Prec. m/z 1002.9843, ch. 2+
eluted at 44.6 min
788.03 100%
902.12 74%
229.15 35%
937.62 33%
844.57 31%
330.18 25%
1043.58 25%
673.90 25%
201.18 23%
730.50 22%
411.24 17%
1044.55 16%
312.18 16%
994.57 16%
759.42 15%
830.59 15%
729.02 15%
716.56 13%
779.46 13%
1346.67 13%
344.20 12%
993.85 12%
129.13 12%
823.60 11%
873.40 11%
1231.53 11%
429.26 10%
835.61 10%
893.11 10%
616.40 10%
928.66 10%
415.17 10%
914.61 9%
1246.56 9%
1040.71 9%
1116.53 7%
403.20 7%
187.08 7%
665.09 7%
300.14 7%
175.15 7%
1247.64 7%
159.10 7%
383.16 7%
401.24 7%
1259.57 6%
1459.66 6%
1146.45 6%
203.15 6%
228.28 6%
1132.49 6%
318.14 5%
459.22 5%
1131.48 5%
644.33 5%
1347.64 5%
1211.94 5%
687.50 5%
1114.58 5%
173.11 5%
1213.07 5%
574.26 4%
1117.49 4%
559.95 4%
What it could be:
#1 VETVKSDNKDDDIDIDAI - 99%
PTMs: none
Theoretical neutral mass: 2003.9535 Da
Matched intensity: 65%
Protein's organism: Mus musculus
Residues whose order the peaks leave open: V1-E2, K5-S6, K9-D10
Labelled peaks: 203.15: y2 +AI, 318.14: y3 +D, 1132.49: y10, 1246.56: y11 +N, 229.15: b2 +VE, 330.18: b3 +T, 429.26: b4 +V, 644.33: b6 +KS, 759.42: b7 +D, 873.40: b8 +N, 1116.53: b10 +KD, 1231.53: b11 +D, 1346.67: b12 +D, 673.90: b12++, 1459.66: b13 +I, 730.50: b13++, 788.03: b14++ +D, 844.57: b15++ +I, 902.12: b16++ +D, 937.62: b17++ +A, 300.14: y3-H2O, 1114.58: y10-H2O, 312.18: b3-H2O, 411.24: b4-H2O, 201.18: a2, 401.24: a4, 616.40: a6, 993.85: precursor-H2O++, 1117.49: b10 13C, 1247.64: y11 13C, 1347.64: b12 13C

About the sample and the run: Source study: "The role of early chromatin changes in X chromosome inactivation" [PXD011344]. The sample is from Mus musculus. Sample details: strain: TX1072 female embryonic stem cell line or derived clone; material: embryonic stem cell nuclear extract; extract: anti-FLAG immunoprecipitation, on-bead digest. The digest was prepared with trypsin. Which instrument and fragmentation? Orbitrap Fusion and HCD. MS2 resolution: low (0.5 m/z tolerance).